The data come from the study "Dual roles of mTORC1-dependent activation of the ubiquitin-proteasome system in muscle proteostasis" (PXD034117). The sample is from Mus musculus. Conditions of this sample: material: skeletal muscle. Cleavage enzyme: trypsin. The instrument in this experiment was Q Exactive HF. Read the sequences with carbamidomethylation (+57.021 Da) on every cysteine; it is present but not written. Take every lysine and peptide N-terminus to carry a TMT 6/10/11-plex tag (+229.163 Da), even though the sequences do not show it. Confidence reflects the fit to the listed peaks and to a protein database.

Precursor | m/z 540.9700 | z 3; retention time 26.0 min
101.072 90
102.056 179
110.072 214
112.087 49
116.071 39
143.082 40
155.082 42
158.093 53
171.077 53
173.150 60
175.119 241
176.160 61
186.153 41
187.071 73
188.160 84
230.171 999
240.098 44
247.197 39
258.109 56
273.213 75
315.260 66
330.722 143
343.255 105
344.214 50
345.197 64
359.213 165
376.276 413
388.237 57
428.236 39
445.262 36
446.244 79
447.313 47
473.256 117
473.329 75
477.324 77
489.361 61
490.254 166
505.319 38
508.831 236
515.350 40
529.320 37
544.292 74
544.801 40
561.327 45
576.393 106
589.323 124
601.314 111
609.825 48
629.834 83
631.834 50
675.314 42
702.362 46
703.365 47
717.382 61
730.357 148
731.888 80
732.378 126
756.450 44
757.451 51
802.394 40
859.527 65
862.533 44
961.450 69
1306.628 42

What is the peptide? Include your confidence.
EMVQEDQKR
P(correct): 90%

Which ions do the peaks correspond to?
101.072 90 immonium Q
102.056 179 immonium E
110.072 214 ?
112.087 49 immonium R-NH3
116.071 39 ?
143.082 40 ?
155.082 42 ?
158.093 53 y1-NH3
171.077 53 ?
173.150 60 ?
175.119 241 y1
176.160 61 ?
186.153 41 ?
187.071 73 ?
188.160 84 ?
230.171 999 tag ion
240.098 44 ?
247.197 39 ?
258.109 56 ?
273.213 75 ?
315.260 66 ?
330.722 143 y3^2
343.255 105 ?
344.214 50 ?
345.197 64 ?
359.213 165 b1
376.276 413 ?
388.237 57 y4^2
428.236 39 ?
445.262 36 ?
446.244 79 ?
447.313 47 ?
473.256 117 ?
473.329 75 ?
477.324 77 ?
489.361 61 ?
490.254 166 b2
505.319 38 ?
508.831 236 ?
515.350 40 y2-NH3
529.320 37 ?
544.292 74 ?
544.801 40 ?
561.327 45 a3
576.393 106 ?
589.323 124 b3
601.314 111 ?
609.825 48 ?
629.834 83 ?
631.834 50 ?
675.314 42 ?
702.362 46 ?
703.365 47 ?
717.382 61 b4
730.357 148 ?
731.888 80 ?
732.378 126 ?
756.450 44 ?
757.451 51 y4-H2O
802.394 40 ?
859.527 65 ?
862.533 44 ?
961.450 69 b6
1306.628 42 ?

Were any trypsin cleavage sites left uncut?
Uncut after K8; total 1.

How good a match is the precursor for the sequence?
The calculated m/z is 540.9642, so the error is +10.8 ppm.

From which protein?
ADP-ribosylation factor-binding protein GGA1 (Gga1, Q8R0H9), residues 199 to 207.